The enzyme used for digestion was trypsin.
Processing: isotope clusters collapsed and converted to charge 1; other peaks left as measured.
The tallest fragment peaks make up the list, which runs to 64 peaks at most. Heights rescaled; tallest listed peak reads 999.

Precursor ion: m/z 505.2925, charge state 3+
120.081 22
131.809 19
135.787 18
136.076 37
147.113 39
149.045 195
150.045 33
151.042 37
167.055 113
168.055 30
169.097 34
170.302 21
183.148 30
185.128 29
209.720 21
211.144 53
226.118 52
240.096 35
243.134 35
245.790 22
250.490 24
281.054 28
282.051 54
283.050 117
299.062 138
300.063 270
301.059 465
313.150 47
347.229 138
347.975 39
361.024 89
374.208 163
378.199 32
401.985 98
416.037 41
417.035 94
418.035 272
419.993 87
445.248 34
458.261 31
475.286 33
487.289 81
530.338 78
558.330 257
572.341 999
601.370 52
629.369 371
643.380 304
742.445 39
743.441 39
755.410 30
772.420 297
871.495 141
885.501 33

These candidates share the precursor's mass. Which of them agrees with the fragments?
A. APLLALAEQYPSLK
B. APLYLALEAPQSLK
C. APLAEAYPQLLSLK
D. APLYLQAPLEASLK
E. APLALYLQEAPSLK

B; APLYLALEAPQSLK. Matched b and y fragment ions: 3 for A, 13 for B, 3 for C, 5 for D and 7 for E.

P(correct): 99%
Fragment ions: y5 = 572.341; b6 = 629.369; y6 = 643.380; y7 = 772.420; b5 = 558.330; PLY internal = 374.208; b8 = 871.495; y3 = 347.229; PLYL internal = 487.289; a5 = 530.338; PL internal = 211.144; a6 = 601.370; PQ internal = 226.118; PQS internal = 313.150; y1 = 147.113; b7 = 742.445; immonium Y = 136.076; LE internal = 243.134; b4 = 445.248; b2 = 169.097; y4 = 475.286; y8 = 885.501; y7-NH3^2+ = 378.199; y4-NH3 = 458.261; PL-CO internal = 183.148; LA internal = 185.128